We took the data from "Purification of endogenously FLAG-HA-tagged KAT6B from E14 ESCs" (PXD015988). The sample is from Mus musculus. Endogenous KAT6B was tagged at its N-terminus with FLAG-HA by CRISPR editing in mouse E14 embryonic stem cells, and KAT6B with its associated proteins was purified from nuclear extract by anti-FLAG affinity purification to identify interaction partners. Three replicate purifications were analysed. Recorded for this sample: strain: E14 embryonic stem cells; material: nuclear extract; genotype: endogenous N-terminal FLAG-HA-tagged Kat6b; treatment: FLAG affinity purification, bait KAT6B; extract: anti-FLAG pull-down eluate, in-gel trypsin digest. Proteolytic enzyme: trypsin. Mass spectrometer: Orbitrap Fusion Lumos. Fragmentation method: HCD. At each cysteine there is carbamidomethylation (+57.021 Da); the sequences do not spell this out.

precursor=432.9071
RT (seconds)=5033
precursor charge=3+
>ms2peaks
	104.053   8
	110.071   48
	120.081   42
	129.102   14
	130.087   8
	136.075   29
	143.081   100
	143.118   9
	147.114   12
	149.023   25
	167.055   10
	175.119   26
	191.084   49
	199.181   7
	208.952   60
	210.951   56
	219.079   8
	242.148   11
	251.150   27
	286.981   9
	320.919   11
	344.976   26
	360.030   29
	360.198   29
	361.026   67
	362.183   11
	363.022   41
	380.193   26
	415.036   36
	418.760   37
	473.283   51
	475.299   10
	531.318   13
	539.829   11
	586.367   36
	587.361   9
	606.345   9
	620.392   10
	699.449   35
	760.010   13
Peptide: SMELHLLLGQR [99%]
Molecular formula: C56H97N17O16S
Monoisotopic mass: 1295.7020 Da
Bonds covered: 8 of 10
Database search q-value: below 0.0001
Stretches of unproven order: S1-M2, G9-Q10
Fragment ions: 175.119 y1 | 360.198 y3 | 473.283 y4 | 586.367 y5 | 699.449 y6 | 418.760 y7++ | 475.299 y8++ | 539.829 y9++ | 219.079 b2 | 531.318 y9-NH3++ | 191.084 a2 | 362.183 int. ELH-H2O | 380.193 int. ELH | 104.053 immonium M | 110.071 immonium H